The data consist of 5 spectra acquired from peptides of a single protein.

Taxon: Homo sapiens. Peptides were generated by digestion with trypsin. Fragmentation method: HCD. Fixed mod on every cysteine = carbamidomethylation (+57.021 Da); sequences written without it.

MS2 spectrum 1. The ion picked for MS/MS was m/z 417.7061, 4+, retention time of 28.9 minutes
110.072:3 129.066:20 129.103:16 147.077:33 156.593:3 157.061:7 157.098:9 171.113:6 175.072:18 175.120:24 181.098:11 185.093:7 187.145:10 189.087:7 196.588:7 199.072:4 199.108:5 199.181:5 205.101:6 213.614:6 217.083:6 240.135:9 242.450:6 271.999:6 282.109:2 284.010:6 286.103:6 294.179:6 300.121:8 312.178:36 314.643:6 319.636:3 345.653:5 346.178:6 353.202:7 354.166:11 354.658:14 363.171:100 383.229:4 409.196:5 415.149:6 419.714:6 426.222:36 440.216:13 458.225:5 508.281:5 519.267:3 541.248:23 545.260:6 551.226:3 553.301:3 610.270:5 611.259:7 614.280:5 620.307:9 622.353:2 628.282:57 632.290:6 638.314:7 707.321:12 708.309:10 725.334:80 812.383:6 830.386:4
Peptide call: SSEEKAPTLPSDNHR
How sure: confident
Peak labels: y1 +R 175.12 | y2 +H 312.18 | y2²⁺ 156.59 | y3 +N 426.22 | y3²⁺ 213.61 | y4 +D 541.25 | y5 +S 628.28 | y5²⁺ 314.64 | y6 +P 725.33 | y6²⁺ 363.17 | y6³⁺ 242.45 | y7²⁺ +L 419.71 | y9³⁺ +PT 346.18 | b2 +SS 175.07 | b6 632.29 | b8 +PT 830.39 | y3-NH3 409.20 | y3-NH3²⁺ 205.10 | y5-H2O 610.27 | y5-NH3 611.26 | y6-H2O 707.32 | y6-NH3 708.31 | y6-H2O²⁺ 354.17 | y6-NH3²⁺ 354.66 | b2-H2O 157.06 | b3-H2O 286.10 | b4-H2O 415.15 | b6-H2O 614.28 | b8-H2O 812.38 | a2 147.08 | PS-CO internal 157.10 | PT-CO internal 171.11 | PT-H2O internal 181.10 | PS internal 185.09 | SE-CO internal 189.09 | SE-H2O internal 199.07 | PT internal 199.11 | SE internal 217.08 | PSD-H2O internal 282.11 | PSD internal 300.12 | APTL internal 383.23 | EEKA internal 458.23 | PSDNH internal 551.23 | immonium H 110.07

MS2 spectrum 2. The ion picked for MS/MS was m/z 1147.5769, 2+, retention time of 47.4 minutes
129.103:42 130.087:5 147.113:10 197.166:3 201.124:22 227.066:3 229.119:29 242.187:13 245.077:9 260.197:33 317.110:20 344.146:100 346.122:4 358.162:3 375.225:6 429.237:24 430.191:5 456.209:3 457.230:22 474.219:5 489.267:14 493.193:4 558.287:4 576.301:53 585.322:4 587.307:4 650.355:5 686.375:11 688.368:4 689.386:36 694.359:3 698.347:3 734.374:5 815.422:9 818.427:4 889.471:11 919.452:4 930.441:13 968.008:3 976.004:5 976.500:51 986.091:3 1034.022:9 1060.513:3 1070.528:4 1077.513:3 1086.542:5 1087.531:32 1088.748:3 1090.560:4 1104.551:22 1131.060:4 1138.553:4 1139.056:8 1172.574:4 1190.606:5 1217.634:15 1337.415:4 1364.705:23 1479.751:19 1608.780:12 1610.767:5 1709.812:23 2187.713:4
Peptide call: VEDLKTEDFIQSAEISNDLK
How sure: confident
Peak labels: y1 +K 147.11 | y2 +L 260.20 | y3 +D 375.23 | y4 +N 489.27 | y5 +S 576.30 | y6 +I 689.39 | y7 +E 818.43 | y8 +A 889.47 | y9 +S 976.50 | y10 +Q 1104.55 | y11 +I 1217.63 | y12 +F 1364.71 | y13 +D 1479.75 | y14 +E 1608.78 | y15 +T 1709.81 | y16²⁺ +K 919.45 | y17²⁺ +L 976.00 | b2 +VE 229.12 | b3 +D 344.15 | b4 +L 457.23 | b5 +K 585.32 | b6 +T 686.38 | b7 +E 815.42 | b8 +D 930.44 | b9 +F 1077.51 | b10 +I 1190.61 | y1-H2O 129.10 | y1-NH3 130.09 | y2-H2O 242.19 | y5-H2O 558.29 | y10-H2O 1086.54 | y10-NH3 1087.53 | b10-H2O 1172.57 | a2 201.12 | a4 429.24 | parent-NH3²⁺ 1139.06 | ED-H2O internal 227.07 | ED internal 245.08 | SND internal 317.11 | TED internal 346.12 | EDL internal 358.16 | ISND internal 430.19 | KTED internal 474.22 | TEDF internal 493.19

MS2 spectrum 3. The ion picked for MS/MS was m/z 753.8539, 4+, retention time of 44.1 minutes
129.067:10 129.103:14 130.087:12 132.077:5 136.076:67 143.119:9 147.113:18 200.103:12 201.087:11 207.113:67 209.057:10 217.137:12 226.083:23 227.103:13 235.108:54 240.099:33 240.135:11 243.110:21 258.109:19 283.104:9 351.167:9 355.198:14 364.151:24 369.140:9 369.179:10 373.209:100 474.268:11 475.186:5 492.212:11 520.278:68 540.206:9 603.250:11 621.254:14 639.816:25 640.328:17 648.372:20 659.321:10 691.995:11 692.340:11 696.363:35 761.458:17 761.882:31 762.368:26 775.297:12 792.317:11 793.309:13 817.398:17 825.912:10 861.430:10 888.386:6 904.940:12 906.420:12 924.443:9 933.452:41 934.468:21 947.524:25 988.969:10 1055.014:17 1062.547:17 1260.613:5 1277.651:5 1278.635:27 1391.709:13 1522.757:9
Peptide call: YAEQENGINQGSAQMLSEN[Deamidated]GELKFPEK
How sure: confident
Peak labels: y1 +K 147.11 | y3 +PE 373.21 | y4 +F 520.28 | y5 +K 648.37 | y6 +L 761.46 | y8 +GE 947.52 | y8²⁺ 474.27 | y9 +N[Deamidated] 1062.55 | y11 +SE 1278.64 | y11²⁺ 639.82 | y12 +L 1391.71 | y12²⁺ 696.36 | y13 +M 1522.76 | y13²⁺ 761.88 | y14²⁺ +Q 825.91 | y15²⁺ +A 861.43 | y16²⁺ +S 904.94 | y17²⁺ +G 933.45 | b2 +YA 235.11 | b3 +E 364.15 | b4 +Q 492.21 | b5 +E 621.25 | b7 +NG 792.32 | y1-H2O 129.10 | y1-NH3 130.09 | y3-H2O 355.20 | y11-H2O 1260.61 | y14-NH3²⁺ 817.40 | y17-H2O²⁺ 924.44 | y18-NH3²⁺ 988.97 | b4-NH3 475.19 | b7-NH3 775.30 | b8-NH3 888.39 | a2 207.11 | AQ internal 200.10 | AE internal 201.09 | PE internal 227.10 | EQ-H2O internal 240.10 | NQ internal 243.11 | EQ internal 258.11 | immonium Y 136.08

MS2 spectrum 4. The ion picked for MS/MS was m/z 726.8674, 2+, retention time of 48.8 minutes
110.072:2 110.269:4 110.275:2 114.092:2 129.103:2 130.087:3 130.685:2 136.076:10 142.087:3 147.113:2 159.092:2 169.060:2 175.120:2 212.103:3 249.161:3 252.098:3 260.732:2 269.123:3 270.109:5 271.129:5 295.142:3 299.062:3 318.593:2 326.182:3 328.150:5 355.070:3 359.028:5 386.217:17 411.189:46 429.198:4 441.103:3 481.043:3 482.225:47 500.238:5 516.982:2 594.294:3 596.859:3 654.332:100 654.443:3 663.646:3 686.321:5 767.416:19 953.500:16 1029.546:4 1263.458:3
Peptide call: [Acetyl]-VEGTAWLPGNPGGR
How sure: confident
Peak labels: y1 +R 175.12 | y4 +PGG 386.22 | y7 +PGN 654.33 | y8 +L 767.42 | y9 +W 953.50 | b1 +[Acetyl]-V 142.09 | b2 +E 271.13 | b3 +G 328.15 | b4 +T 429.20 | b5 +A 500.24 | b6 +W 686.32 | b4-H2O 411.19 | b5-H2O 482.23 | a1 114.09 | NP internal 212.10 | immonium W 159.09

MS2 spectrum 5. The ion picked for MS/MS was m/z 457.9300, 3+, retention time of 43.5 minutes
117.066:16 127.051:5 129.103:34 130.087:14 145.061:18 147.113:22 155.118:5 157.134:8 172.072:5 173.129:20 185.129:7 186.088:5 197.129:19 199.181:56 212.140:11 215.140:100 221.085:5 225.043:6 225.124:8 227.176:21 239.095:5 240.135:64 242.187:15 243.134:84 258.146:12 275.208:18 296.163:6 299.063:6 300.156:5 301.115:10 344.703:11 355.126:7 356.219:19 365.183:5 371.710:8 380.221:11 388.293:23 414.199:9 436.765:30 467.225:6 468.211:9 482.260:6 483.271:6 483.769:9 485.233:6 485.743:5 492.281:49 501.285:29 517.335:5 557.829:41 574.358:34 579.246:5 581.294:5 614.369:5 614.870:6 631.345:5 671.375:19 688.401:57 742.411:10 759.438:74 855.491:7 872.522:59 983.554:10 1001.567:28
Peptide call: GSIIQ[Deamidated]LANGELKK
How sure: probable
Peak labels: y1 +K 147.11 | y2 +K 275.21 | y3 +L 388.29 | y4 +E 517.34 | y5 +G 574.36 | y6 +N 688.40 | y6²⁺ 344.70 | y7 +A 759.44 | y7²⁺ 380.22 | y8 +L 872.52 | y8²⁺ 436.77 | y9 +Q[Deamidated] 1001.57 | y9²⁺ 501.29 | y10²⁺ +I 557.83 | y11²⁺ +I 614.37 | b2 +GS 145.06 | b3 +I 258.15 | y1-H2O 129.10 | y1-NH3 130.09 | y6-NH3 671.38 | y7-NH3 742.41 | y7-NH3²⁺ 371.71 | y8-NH3 855.49 | y9-H2O 983.55 | y9-H2O²⁺ 492.28 | b2-H2O 127.05 | b3-H2O 240.14 | b5-H2O 482.26 | a2 117.07 | LA-CO internal 157.13 | NG internal 172.07 | LA internal 185.13 | AN internal 186.09 | II-CO internal 199.18 | IQ[Deamidated]-CO internal 215.14 | II internal 227.18 | LK internal 242.19 | IQ[Deamidated] internal 243.13 | GEL internal 300.16 | NGE internal 301.12 | IIQ[Deamidated] internal 356.22 | NGEL internal 414.20 | y11²⁺ isotope 614.87

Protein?
Ataxin-1 (ATXN1, P54253).

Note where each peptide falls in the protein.
SSEEKAPTLPSDNHR (25-39), VEGTAWLPGNPGGR (40-53), GSIIQLANGELKK (577-589), VEDLKTEDFIQSAEISNDLK (590-609), YAEQENGINQGSAQMLSENGELKFPEK (723-749).

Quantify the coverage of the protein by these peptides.
Coverage = 89/815 residues = 11%.